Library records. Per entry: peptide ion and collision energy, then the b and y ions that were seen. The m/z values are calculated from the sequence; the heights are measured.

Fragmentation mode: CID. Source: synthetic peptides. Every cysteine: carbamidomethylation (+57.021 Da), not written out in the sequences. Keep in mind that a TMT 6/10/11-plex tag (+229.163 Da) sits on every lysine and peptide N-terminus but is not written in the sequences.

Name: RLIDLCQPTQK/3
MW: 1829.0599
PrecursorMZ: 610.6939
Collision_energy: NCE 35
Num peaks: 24
193.64 10 b1++
250.18 20 b2++
303.19 20 y3++
306.72 20 b3++
351.72 160 y4++
364.24 649 b4++
376.28 240 y1+
386.27 20 b1+
420.78 30 b5++
495.77 10 y6++
499.36 10 b2+
500.79 150 b6++
504.33 280 y2+
552.31 180 y7++
564.82 999 b7++
663.87 140 b9++
702.43 839 y4+
727.47 100 b4+
830.49 90 y5+
840.55 30 b5+
990.52 20 y6+
1000.58 50 b6+
1103.61 130 y7+
1128.64 120 b7+

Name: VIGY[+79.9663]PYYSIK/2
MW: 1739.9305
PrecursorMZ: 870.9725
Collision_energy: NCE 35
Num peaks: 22
329.24 410 b1+
376.28 659 y1+
442.32 370 b2+
489.36 240 y2+
499.34 290 b3+
500.29 60 y6++
576.39 310 y3+
621.80 20 y7++
650.31 20 y8++
706.86 70 y9++
739.46 180 y4+
742.37 669 b4+
839.43 889 b5+
902.52 100 y5+
999.57 999 y6+
1002.49 80 b6+
1165.55 200 b7+
1242.60 210 y7+
1252.59 70 b8+
1299.62 599 y8+
1365.67 120 b9+
1412.71 480 y9+

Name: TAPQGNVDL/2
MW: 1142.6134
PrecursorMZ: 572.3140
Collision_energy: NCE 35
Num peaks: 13
247.13 450 y2+
331.22 100 b1+
346.20 300 y3+
402.26 850 b2+
499.31 200 b3+
517.26 250 y5+
627.37 400 b4+
684.39 50 b5+
742.37 650 y7+
798.43 700 b6+
813.41 100 y8+
897.50 999 b7+
1012.53 250 b8+

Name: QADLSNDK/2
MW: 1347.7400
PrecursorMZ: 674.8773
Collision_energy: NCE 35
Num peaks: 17
358.23 190 b1+
376.28 929 y1+
403.23 50 y5++
429.27 130 b2+
460.75 60 y6++
491.30 90 y2+
496.27 20 y7++
544.29 999 b3+
605.35 90 y3+
657.38 809 b4+
692.38 160 y4+
744.41 60 b5+
805.46 819 y5+
858.45 60 b6+
920.49 130 y6+
973.48 729 b7+
991.53 270 y7+

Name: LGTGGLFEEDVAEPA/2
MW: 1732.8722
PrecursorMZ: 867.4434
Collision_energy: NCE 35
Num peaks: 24
316.15 27 y3+
343.25 82 b1+
387.19 55 y4+
400.28 27 b2+
486.26 14 y5+
501.32 27 b3+
558.34 41 b4+
601.28 41 y6+
615.37 41 b5+
728.45 123 b6+
730.33 96 y7+
859.37 137 y8+
875.52 82 b7+
1004.56 96 b8+
1006.44 14 y9+
1119.52 27 y10+
1133.60 96 b9+
1233.56 14 y12+
1248.63 123 b10+
1334.61 14 y13+
1347.70 110 b11+
1391.63 27 y14+
1418.74 82 b12+
1547.78 999 b13+

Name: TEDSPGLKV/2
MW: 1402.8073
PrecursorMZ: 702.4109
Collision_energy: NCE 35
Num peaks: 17
331.22 40 b1+
460.26 90 b2+
472.78 10 y7++
475.34 100 y2+
537.31 40 y8++
575.29 999 b3+
588.43 50 y3+
643.87 609 b8++
645.45 200 y4+
662.32 190 b4+
742.50 200 y5+
759.37 10 b5+
816.39 20 b6+
829.53 839 y6+
929.48 60 b7+
944.56 70 y7+
1073.60 60 y8+

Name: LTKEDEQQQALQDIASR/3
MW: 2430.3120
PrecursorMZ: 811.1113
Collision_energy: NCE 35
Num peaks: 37
262.15 10 y2+
333.19 50 y3+
343.25 50 b1+
401.72 40 y7++
444.30 30 b2+
446.27 430 y4+
465.80 90 b4++
501.27 30 y9++
523.32 999 b5++
561.30 90 y5+
587.84 220 b6++
651.87 230 b7++
689.36 130 y6+
693.85 30 y12++
715.90 270 b8++
779.93 490 b9++
801.56 40 b3+
802.44 200 y7+
815.89 200 y14++
871.99 140 b11++
873.48 240 y8+
930.60 10 b4+
936.02 150 b12++
993.53 440 b13++
994.52 709 y15++
1001.54 120 y9+
1045.04 190 y16++
1045.63 110 b5+
1050.07 130 b14++
1085.59 30 b15++
1129.60 230 y10+
1174.67 30 b6+
1257.65 70 y11+
1302.73 40 b7+
1386.70 300 y12+
1430.79 30 b8+
1501.72 20 y13+

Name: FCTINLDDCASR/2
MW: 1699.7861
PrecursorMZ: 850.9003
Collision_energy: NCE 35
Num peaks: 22
262.15 10 y2+
333.19 20 y3+
377.24 140 b1+
475.70 80 y8++
493.22 889 y4+
537.27 150 b2+
608.25 909 y5+
638.32 200 b3+
723.27 170 y6+
751.40 340 b4+
836.36 100 y7+
865.44 260 b5+
950.40 240 y8+
978.53 190 b6+
1063.48 130 y9+
1093.55 999 b7+
1164.53 160 y10+
1208.58 859 b8+
1324.56 260 y11+
1368.61 30 b9+
1439.65 70 b10+
1526.68 70 b11+

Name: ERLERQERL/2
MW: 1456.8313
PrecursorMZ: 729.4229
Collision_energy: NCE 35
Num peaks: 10
288.20 20 y2+
545.30 10 y4+
550.32 50 y8++
585.83 80 b7++
663.88 999 b8++
701.41 40 y5+
757.44 60 b4+
913.54 10 b5+
1041.60 20 b6+
1170.64 20 b7+

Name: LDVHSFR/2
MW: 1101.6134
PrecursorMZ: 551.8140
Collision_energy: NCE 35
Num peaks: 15
175.12 80 y1+
322.19 30 y2+
343.25 80 b1+
347.71 80 b4++
391.22 160 b5++
409.22 50 y3+
458.28 999 b2+
464.76 50 b6++
546.28 30 y4+
557.35 130 b3+
645.35 819 y5+
694.41 150 b4+
760.37 150 y6+
781.44 90 b5+
928.51 90 b6+